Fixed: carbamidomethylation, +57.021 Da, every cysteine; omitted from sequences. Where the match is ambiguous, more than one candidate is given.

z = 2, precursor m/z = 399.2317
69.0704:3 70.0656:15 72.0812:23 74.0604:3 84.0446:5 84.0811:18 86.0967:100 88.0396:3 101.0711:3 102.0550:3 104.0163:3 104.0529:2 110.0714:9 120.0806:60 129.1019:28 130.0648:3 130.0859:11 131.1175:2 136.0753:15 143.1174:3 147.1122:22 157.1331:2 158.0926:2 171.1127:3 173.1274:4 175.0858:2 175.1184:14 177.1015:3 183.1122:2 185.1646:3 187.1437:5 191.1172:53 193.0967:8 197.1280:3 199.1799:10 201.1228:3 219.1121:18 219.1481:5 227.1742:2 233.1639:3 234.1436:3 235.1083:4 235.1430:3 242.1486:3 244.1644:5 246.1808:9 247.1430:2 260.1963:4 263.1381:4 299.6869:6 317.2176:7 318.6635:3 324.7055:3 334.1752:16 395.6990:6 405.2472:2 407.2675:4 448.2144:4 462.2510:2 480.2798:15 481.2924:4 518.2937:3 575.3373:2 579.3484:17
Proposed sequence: AFVYAVK - very likely, 95%
Modifications: none
Monoisotopic mass: 796.4483 Da
Share of listed intensity explained: 55%
Backbone bonds with an ion: 5 of 6
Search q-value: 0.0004
Measured neutral mass: 796.449 Da
Ion assignments: y1 (147.1122); y2 (246.1808); y3 (317.2176); y4 (480.2798); y5 (579.3484); b2 (219.1121); y1-H2O (129.1019); y1-NH3 (130.0859); a2 (191.1172); internal AV-CO (143.1174); internal AV (171.1127); internal FV-CO (219.1481); internal YA (235.1083); internal VY-CO (235.1430); internal FV (247.1430); internal VY (263.1381); internal VYA (334.1752); imm. V (72.0812); imm. K-NH3 (84.0811); imm. F (120.0806); imm. Y (136.0753)

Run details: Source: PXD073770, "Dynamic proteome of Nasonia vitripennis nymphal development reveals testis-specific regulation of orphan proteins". Organism: Nasonia vitripennis. Enzyme used for proteolysis: trypsin. The instrument was Q Exactive HF.